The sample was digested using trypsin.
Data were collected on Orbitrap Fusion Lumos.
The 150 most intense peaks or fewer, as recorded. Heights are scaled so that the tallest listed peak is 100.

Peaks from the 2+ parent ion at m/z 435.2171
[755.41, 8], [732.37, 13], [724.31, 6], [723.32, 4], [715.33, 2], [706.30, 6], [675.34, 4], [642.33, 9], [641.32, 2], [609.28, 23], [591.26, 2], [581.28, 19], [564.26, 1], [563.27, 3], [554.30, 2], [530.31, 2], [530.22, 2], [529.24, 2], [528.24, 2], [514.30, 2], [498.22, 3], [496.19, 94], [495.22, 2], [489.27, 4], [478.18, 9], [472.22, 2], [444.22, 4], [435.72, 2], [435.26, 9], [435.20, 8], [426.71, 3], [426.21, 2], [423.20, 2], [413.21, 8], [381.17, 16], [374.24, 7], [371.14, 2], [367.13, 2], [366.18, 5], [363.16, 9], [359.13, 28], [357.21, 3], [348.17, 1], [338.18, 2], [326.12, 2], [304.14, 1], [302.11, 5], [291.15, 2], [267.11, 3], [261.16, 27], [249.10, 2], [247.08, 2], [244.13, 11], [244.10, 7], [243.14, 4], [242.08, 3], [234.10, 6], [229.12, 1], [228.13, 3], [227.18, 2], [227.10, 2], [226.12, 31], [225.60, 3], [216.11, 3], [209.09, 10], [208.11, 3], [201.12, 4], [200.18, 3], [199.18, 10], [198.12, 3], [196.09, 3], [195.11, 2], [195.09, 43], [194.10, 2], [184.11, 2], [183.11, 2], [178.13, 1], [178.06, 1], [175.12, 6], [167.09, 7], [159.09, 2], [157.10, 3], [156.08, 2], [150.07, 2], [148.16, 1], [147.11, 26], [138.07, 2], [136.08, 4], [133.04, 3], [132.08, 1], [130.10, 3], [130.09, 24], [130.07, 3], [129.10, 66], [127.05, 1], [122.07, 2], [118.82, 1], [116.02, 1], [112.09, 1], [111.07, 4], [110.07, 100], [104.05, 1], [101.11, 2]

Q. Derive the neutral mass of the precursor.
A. 868.420 Da, from (m/z − 1.00728) × 2.

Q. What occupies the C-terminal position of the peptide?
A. Lysine, written K.

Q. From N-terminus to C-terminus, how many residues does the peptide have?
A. It contains 7 residues.

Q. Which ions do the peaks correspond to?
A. 147.11 [y1], 261.16 [y2], 374.24 [y3], 489.27 [y4], 675.34 [y5], 732.37 [y6], 195.09 [b2], 381.17 [b3], 496.19 [b4], 609.28 [b5], 723.32 [b6], 129.10 [y1-18], 130.09 [y1-17], 243.14 [y2-18], 244.13 [y2-17], 357.21 [y3-17], 363.16 [b3-18], 478.18 [b4-18], 591.26 [b5-18], 706.30 [b6-17], 167.09 [a2], 581.28 [a5], 426.21 [p-18^2], 426.71 [p-17^2], 201.12 [internal DI-28], 228.13 [internal IN], 229.12 [internal DI], 302.11 [internal WD], 359.13 [internal GWD], 472.22 [internal GWDI], 529.24 [internal WDIN], 101.11 [immonium K], 110.07 [immonium H], 159.09 [immonium W], 111.07 [immonium H 13C], 130.10 [y1-18 13C], 196.09 [b2 13C]

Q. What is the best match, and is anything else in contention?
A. {"HGWDINK": "99%"}

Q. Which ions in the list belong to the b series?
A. b2, b3, b4, b5 and b6.

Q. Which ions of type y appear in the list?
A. y1, y2, y3, y4, y5 and y6.